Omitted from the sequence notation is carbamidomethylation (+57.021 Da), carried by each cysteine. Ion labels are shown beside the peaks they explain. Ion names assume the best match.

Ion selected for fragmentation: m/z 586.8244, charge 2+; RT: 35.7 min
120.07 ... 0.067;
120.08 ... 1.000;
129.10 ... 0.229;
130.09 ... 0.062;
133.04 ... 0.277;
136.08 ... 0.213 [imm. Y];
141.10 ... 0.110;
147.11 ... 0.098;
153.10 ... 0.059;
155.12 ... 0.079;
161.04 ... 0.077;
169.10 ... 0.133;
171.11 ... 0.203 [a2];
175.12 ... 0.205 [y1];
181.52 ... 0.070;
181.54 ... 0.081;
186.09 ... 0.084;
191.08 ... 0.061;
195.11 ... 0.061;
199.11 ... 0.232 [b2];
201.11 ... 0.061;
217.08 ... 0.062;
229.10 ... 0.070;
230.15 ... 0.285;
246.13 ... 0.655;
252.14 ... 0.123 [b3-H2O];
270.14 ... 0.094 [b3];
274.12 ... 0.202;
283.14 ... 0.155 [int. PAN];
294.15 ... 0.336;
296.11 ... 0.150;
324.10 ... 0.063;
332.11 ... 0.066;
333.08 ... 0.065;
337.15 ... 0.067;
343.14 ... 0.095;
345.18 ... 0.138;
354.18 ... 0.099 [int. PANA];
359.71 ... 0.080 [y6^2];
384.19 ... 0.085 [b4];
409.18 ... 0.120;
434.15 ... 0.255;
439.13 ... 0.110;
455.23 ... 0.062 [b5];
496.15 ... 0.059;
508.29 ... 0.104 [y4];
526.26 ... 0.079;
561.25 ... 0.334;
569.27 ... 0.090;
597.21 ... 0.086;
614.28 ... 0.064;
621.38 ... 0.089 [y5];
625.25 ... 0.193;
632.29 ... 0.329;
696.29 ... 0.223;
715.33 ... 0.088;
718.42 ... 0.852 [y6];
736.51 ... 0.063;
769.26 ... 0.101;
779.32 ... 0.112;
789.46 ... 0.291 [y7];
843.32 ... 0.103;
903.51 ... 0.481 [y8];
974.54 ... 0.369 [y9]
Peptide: TPANAPIGLYR
Reliability: 0.99
Lower-ranked matches: none in contention
Modified residues: none
Formula: C53H85N15O15
Calculated mass: 1171.6350 Da
Error: -0.6 ppm
Cleavages seen: 7 of 10
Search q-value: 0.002
Organism: Mus musculus
Precursor neutral mass: 1171.634 Da
Order not fixed by the main ion series: T1-P2, G8-Y10

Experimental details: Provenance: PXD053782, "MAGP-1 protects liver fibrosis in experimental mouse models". The biological source of the sample is Mus musculus. Sample details: material: liver extracellular matrix scaffold; genotype: wild type (Mfap2+/+ littermate); treatment: carbon tetrachloride (CCl4) injection; time: 8 weeks of CCl4; extract: decellularized insoluble matrix, in-solution digest. The digest was prepared with trypsin. For these measurements the instrument was LTQ Orbitrap Elite and fragmentation was done by HCD.